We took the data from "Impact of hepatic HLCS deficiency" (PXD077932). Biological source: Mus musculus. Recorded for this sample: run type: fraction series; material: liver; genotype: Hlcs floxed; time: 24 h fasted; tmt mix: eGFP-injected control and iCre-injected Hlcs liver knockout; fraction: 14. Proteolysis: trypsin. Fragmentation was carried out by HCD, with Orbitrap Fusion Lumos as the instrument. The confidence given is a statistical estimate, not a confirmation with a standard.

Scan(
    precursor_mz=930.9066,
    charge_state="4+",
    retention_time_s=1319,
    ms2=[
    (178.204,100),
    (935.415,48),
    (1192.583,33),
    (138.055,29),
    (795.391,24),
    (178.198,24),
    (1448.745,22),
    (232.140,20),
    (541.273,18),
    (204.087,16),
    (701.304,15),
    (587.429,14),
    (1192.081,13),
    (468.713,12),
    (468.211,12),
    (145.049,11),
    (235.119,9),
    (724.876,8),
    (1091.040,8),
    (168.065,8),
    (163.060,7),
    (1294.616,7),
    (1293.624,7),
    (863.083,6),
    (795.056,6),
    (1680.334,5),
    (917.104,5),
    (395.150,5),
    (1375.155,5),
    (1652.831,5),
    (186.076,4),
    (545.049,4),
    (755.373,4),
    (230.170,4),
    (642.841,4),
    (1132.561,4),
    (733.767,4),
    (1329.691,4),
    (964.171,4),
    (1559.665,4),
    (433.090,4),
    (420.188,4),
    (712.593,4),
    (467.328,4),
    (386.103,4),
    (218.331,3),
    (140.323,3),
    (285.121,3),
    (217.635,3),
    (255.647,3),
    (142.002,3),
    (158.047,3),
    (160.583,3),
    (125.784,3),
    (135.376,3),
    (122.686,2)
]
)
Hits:
  [+229.1629]-K[+229.1629]PC[+57.0215]N[+1540.5285]ATDPHC[+57.0215]PPDGR (90%)
Chemical formula: C143[13C]8H244N28[15N]2O73S2; Matched intensity: 44%; Bond coverage: 5 of 14; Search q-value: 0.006; Source protein: Vascular non-inflammatory molecule 3 (Vnn3, Q9QZ25); Position in protein: 144-158; Species: Mus musculus; Order not shown by the fragments: P2-D7, P8-H9, P11-D13, G14-R15
Fragment assignments: 935.415 is y8 | 1192.583 is Y1++ iso1 | 138.055 is ox HexNAc fragment | 232.140 is y2 | 541.273 is y5 | 204.087 is ox HexNAc | 701.304 is y6 | 587.429 is b1 | 1192.081 is Y1++ | 468.713 is y8++ iso1 | 468.211 is y8++ | 168.065 is ox HexNAc-2H2O | 1293.624 is Y2++ | 795.056 is Y1+++ | 395.150 is PHC[+57.0215] internal | 186.076 is ox HexNAc-H2O | 230.170 is whole tag